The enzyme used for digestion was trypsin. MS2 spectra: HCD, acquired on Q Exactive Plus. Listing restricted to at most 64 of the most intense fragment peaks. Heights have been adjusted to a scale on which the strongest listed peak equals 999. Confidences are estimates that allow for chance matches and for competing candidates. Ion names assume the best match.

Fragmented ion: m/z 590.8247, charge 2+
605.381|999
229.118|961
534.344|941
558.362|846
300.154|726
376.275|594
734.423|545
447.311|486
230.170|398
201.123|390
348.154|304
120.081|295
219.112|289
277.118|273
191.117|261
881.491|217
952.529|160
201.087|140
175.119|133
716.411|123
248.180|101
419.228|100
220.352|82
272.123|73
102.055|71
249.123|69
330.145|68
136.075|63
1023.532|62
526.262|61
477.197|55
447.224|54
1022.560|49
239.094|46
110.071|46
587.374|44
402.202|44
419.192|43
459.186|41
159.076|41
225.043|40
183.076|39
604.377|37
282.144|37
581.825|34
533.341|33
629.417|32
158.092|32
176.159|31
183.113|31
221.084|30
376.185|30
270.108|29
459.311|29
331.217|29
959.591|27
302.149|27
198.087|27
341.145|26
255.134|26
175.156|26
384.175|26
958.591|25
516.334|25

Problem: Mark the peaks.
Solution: 376.275 y1, 447.311 y2, 534.344 y3, 605.381 y4, 734.423 y5, 881.491 y6, 952.529 y7, 229.118 b2, 300.154 b3, 447.224 b4, 516.334 y3-H2O, 587.374 y4-H2O, 716.411 y5-H2O, 282.144 b3-H2O, 201.123 a2, 419.228 a4, 159.076 int. AS, 183.076 int. EA-H2O, 191.117 int. AF-CO, 201.087 int. EA, 219.112 int. AF, 249.123 int. FE-CO, 277.118 int. FE, 330.145 int. EAF-H2O, 348.154 int. EAF, 419.192 int. AFEA, 477.197 int. EAFE, 102.055 immonium E, 120.081 immonium F, 230.170 whole tag

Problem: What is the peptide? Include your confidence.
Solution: VEAFEASAK(+229.16)
Match probability: 0.99

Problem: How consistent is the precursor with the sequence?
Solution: The m/z should be 590.8242 in theory, so the error is +0.8 ppm.

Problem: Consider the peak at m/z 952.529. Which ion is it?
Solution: The signal at m/z 952.529 corresponds to y7, namely the last 7 residues (AFEASAK), charge 1+.

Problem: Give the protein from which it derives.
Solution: Uncharacterized protein (DQK91_02315, A0A6P1ZLU3), residues 141 to 149.

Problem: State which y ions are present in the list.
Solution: y1, y2, y3, y4, y5, y6 and y7.